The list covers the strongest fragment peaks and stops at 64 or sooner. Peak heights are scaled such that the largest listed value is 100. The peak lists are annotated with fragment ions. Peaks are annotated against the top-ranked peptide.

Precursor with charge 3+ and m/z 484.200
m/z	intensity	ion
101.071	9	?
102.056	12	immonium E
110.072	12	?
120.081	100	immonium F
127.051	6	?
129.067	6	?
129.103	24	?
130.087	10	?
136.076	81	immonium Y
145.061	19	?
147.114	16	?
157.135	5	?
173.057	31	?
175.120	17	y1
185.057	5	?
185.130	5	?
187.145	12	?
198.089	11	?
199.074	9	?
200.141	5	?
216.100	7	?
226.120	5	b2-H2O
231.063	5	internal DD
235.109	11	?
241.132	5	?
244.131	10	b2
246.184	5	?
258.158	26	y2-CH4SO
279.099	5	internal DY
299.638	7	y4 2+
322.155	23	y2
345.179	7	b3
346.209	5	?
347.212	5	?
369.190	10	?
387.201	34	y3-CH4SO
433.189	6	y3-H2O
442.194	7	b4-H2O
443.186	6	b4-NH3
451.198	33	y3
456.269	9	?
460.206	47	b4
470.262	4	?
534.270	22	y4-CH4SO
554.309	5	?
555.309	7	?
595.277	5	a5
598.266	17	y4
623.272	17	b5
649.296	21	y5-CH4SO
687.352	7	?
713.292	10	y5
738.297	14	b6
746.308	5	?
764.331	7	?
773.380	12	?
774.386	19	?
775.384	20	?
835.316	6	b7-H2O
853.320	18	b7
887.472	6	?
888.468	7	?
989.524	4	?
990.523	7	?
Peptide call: KDTDYDDFEM[Oxidation]R
Conf.: 0.99
Calculated mass: 1449.5718 Da; Explained intensity: 61%; Protein match: D-arabinono-1,4-lactone oxidase (ALO1, P54783); Neutral mass: 1449.578 Da; Stretches of unproven order: K1-D2

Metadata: The sample is from Saccharomyces cerevisiae. Experimental condition: material: mitochondria; genotype: fmp40 deletion; method: Orbitrap Exploris 480, DDA positive mode. Digested with trypsin. Fragmentation method: HCD.